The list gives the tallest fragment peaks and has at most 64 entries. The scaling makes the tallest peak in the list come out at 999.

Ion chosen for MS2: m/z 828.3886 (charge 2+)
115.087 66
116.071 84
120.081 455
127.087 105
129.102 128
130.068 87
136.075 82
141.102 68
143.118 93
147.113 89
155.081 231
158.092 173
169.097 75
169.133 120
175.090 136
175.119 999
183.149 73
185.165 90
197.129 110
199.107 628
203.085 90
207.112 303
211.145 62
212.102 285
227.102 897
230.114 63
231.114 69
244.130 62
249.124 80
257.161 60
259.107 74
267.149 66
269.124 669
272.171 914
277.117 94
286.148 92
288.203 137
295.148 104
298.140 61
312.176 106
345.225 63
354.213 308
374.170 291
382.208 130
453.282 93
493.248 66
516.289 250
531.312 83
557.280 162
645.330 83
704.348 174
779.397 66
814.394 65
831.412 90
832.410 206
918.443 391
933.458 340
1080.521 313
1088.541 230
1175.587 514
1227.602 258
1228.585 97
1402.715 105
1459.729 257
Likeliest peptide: MAPEFFTQFGTSHR
How sure: 99%
Close rivals: n/a
Theoretical neutral mass: 1654.7562 Da; Precursor error: +3.9 ppm; Share of listed intensity explained: 31%; Cleavages seen: 9 of 13; Taxon: Chlamydomonas reinhardtii; Neutral mass: 1654.763 Da
Ion assignments:
  120.081 immonium F
  158.092 y1-NH3
  175.090 a2
  175.119 y1
  203.085 b2
  295.148 y2-NH3
  298.140 int(APE)
  312.176 y2
  374.170 int(PEF)
  557.280 y5
  704.348 y6
  814.394 y7-H2O
  832.410 y7
  933.458 y8
  1080.521 y9
  1227.602 y10
Further peaks fit a co-eluting peptide: VPGGGISGISWEGNGLR (2+, m/z 828.43): b2 197.129, y2 288.203, y3 345.225, y5 516.289, y6 645.330, y7 831.412, y8 918.443, y10 1088.541, y11 1175.587, y14 1402.715, y15 1459.729

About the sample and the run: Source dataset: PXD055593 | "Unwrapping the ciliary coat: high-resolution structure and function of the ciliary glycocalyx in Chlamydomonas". The sample derives from Chlamydomonas reinhardtii. The study characterises the ciliary glycocalyx of Chlamydomonas reinhardtii, whose main component is the mucin-like glycoprotein FMG1B, using cryo-EM, cryo-ET and proteomics, and compares wild type with fmg1b and fmg1a-fmg1b mutants. The runs deposited here are in-source CID LC-MS/MS analyses of isolated cilia from the wild-type strain, used to identify N-glycosites of FMG1B. Sample details: strain: M32; genotype: wild type; material: isolated cilia. Proteolysis: trypsin. Spectra were recorded on Q Exactive HF using HCD fragmentation.